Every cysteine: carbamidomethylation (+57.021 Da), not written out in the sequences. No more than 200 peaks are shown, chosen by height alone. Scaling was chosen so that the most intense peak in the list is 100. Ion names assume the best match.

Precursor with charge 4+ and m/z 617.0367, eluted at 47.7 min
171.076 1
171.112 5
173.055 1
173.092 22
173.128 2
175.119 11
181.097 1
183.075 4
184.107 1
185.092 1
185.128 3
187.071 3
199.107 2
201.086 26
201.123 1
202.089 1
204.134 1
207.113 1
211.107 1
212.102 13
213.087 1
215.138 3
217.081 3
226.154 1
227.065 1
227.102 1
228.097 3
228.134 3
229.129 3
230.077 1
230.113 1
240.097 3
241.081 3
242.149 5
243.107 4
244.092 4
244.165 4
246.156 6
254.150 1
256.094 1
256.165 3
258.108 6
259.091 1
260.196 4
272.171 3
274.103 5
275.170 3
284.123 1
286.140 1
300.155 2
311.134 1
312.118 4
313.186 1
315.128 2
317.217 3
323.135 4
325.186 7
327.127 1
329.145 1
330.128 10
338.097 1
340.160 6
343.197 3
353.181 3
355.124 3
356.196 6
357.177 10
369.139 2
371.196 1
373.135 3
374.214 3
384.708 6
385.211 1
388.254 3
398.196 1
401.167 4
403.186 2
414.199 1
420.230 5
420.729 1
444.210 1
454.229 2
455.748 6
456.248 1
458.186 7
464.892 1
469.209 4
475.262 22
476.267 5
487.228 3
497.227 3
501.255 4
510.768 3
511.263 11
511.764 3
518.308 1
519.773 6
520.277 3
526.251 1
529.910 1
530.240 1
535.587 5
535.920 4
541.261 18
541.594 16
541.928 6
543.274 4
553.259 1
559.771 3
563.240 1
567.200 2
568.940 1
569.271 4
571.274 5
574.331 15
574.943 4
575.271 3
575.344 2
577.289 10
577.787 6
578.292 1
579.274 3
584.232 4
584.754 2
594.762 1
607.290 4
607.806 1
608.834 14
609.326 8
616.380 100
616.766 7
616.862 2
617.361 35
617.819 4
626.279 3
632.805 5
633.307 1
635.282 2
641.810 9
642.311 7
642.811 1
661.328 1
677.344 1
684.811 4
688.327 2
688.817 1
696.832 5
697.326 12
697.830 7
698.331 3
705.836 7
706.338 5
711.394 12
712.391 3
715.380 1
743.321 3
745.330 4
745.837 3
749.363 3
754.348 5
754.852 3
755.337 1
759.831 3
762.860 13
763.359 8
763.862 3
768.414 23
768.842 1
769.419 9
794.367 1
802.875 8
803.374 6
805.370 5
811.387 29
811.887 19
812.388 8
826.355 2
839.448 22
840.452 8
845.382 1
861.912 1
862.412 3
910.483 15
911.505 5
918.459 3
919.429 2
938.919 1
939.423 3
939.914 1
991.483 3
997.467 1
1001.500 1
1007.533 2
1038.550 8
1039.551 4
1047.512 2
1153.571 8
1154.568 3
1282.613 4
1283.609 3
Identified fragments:
- y1, 175.119
- y2, 246.156
- y3, 374.214
- y4, 475.262
- y5, 574.331
- y6, 711.394
- y6 2+, 356.196
- y7, 768.414
- y7 2+, 384.708
- y8, 839.448
- y8 2+, 420.230
- y9, 910.483
- y9 2+, 455.748
- y10, 1038.550
- y10 2+, 519.773
- y11, 1153.571
- y11 2+, 577.289
- y12, 1282.613
- y12 2+, 641.810
- y13 2+, 705.836
- y14 2+, 762.860
- y15 2+, 811.387
- y15 3+, 541.261
- y16 2+, 861.912
- y16 3+, 574.943
- y17 2+, 919.429
- b2, 201.086
- b3, 330.128
- b4, 401.167
- b5, 458.186
- b6, 571.274
- b8, 743.321
- y2-NH3, 229.129
- y10-H2O 2+, 510.768
- y10-NH3 2+, 511.263
- y12-H2O 2+, 632.805
- y13-H2O 2+, 696.832
- y13-NH3 2+, 697.326
- y14-NH3 2+, 754.348
- y15-NH3 2+, 802.875
- y18-NH3 2+, 939.423
- b2-H2O, 183.075
- b3-H2O, 312.118
- b6-H2O, 553.259
- b9-H2O, 826.355
- a2, 173.092
- a6, 543.274
- int. GI, 171.112
- int. GD, 173.055
- int. VT-CO, 173.128
- int. TP-H2O, 181.097
- int. PN-CO, 184.107
- int. TP, 199.107
- int. VT, 201.123
- int. PN, 212.102
- int. DT, 217.081
- int. GIG, 228.134
- int. TQ, 230.113
- int. QE-H2O, 240.097
- int. EE-H2O, 241.081
- int. AGI, 242.149
- int. NQ, 243.107
- int. DQ, 244.092
- int. GDT-H2O, 256.094
- int. QE, 258.108
- int. EE, 259.091
- int. GDT, 274.103
- int. IGD, 286.140
- int. DQA, 315.128
- int. PNQ, 340.160
- int. QED-H2O, 355.124
- int. QED, 373.135
- int. PNQED, 584.232
- b2 13C, 202.089
- y7 2+ 13C, 385.211
- y8 2+ 13C, 420.729
- y9 2+ 13C, 456.248
- y4 13C, 476.267
- y10-NH3 2+ 13C, 511.764
- y10 2+ 13C, 520.277
- y15 3+ 13C, 541.594
- y15 3+ 13C2, 541.928
- y11 2+ 13C, 577.787
- y11 2+ 13C2, 578.292
- y12-H2O 2+ 13C, 633.307
- y12 2+ 13C, 642.311
- y12 2+ 13C2, 642.811
- y13-NH3 2+ 13C, 697.830
- y13-NH3 2+ 13C2, 698.331
- y13 2+ 13C, 706.338
- y14-NH3 2+ 13C, 754.852
- y14 2+ 13C, 763.359
- y14 2+ 13C2, 763.862
- y7 13C, 769.419
- y15-NH3 2+ 13C, 803.374
- y15 2+ 13C, 811.887
- y15 2+ 13C2, 812.388
- y8 13C, 840.452
- y10 13C, 1039.551
- y11 13C, 1154.568
- y12 13C, 1283.609
Top candidate: AEEAGIGDTPNQEDQAAGHVTQAR
Reliability: secure, 99%
Next best: none close
Modifications: none; Chemical formula: C99H157N33O41; Calculated mass: 2464.1215 Da

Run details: Source species: Mus musculus. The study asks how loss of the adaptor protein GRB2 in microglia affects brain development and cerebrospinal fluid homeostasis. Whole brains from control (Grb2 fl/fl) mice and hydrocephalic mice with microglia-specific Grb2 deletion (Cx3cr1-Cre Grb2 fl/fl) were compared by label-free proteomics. Sample details: material: whole brain; genotype: wild type (Grb2 fl/fl control). Digestion was done with trypsin. Acquisition details: instrument Q Exactive Plus, fragmentation HCD.